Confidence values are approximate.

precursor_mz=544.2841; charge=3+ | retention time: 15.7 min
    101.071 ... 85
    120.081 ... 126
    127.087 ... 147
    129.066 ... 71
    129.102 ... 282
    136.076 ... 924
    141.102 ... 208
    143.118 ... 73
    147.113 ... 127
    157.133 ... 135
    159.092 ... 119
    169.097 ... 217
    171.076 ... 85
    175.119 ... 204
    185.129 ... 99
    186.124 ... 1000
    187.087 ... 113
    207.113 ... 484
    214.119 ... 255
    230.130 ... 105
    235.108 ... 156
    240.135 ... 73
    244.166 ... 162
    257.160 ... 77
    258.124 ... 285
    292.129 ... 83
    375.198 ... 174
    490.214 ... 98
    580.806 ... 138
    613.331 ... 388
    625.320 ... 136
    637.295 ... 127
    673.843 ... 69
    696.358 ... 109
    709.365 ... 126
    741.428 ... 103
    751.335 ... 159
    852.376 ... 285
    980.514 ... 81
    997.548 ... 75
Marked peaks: 186.12 a2 | 136.08 imm. Y | 613.33 y6 | 258.12 internal AW | 129.10 y1-H2O | 214.12 b2 | 244.17 y2 | 580.81 y10++ | 147.11 y1 | 709.37 y12++ | 159.09 imm. W | 230.13 y4++ | 741.43 y7 | 101.07 imm. Q | 292.13 internal YQ | 980.51 y9-NH3 | 257.16 a3 | 997.55 y9 | 673.84 y11++
Potential peptides:
#1 NVAWYQQKPGQSPK, 99%
Modified residues: none
Formula: C74H111N21O21
Calculated monoisotopic mass: 1629.8263 Da
Intensity explained: 58%
Bonds covered: 9 of 13
Stretches of unproven order: N1-V2, P9-G10, Q11-S12

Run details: Enzyme: trypsin. MS2 spectra: HCD, acquired on Q Exactive HF.